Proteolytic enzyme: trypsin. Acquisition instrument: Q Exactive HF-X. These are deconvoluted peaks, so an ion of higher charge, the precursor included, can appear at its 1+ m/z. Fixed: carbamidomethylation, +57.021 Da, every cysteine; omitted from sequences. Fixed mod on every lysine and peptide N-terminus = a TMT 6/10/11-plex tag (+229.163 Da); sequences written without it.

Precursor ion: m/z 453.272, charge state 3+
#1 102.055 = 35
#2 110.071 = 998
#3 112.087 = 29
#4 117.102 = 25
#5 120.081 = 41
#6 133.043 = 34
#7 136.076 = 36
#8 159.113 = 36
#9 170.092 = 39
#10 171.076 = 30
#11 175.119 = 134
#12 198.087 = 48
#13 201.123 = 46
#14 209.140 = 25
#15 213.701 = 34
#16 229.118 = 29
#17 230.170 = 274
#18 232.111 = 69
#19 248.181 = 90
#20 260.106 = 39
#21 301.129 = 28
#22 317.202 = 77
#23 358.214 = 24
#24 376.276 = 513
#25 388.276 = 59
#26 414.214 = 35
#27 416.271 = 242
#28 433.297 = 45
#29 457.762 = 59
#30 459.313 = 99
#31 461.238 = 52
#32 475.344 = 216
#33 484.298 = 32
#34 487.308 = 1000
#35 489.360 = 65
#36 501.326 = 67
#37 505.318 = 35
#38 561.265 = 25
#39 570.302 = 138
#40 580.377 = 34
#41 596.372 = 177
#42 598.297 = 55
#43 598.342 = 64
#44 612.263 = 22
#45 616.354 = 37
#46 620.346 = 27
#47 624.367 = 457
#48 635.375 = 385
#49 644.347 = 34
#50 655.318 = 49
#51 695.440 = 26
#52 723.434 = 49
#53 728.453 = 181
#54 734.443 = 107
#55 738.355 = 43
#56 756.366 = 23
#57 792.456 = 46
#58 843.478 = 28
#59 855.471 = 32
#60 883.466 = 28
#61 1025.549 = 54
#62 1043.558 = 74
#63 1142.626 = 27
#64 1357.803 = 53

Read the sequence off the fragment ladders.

Charge 3+ and m/z 453.272 put the neutral mass of the precursor at 1356.794 Da.

Series: y; read from: C-terminus; start: water plus a proton (19.018):
y1 376.276: +357.258 = K(+229.16)
y2 475.344: +99.068 = V
y3 635.375: +160.031 = C(+57.02)
y4 734.443: +99.068 = V
The last y ion falls 623.36 short of MH+, which corresponds to an unread stretch

Take a proton (1.007) as the start and read the b series from the N-terminus:
b1 317.202: +316.195 = S with the terminal +229.16
b2 416.271: +99.069 = V
b3 487.308: +71.037 = A
b4 624.367: +137.059 = H
b5 723.434: +99.067 = V
b6 883.466: +160.032 = C(+57.02)
Spacing between the final b ion and MH+ minus water: 456.32 = tentatively K(+229.16) + V, order unknown

For the matched peptide, SVAHVCVK, the calculated mass is 1356.795 Da.

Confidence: secure, 99%
Assignments: {"H immonium": 110.071, "C(cam) immonium": 133.043, "tag ion": 230.170, "int(VC-CO)": 232.111, "int(VC)": 260.106, "b1": 317.202, "y1": 376.276, "a2": 388.276, "b2": 416.271, "a3": 459.313, "y2": 475.344, "b3": 487.308, "a4": 596.372, "b4": 624.367, "y3": 635.375, "a5": 695.440, "b5": 723.434, "y4": 734.443, "a6": 855.471, "b6": 883.466, "parent": 1357.803}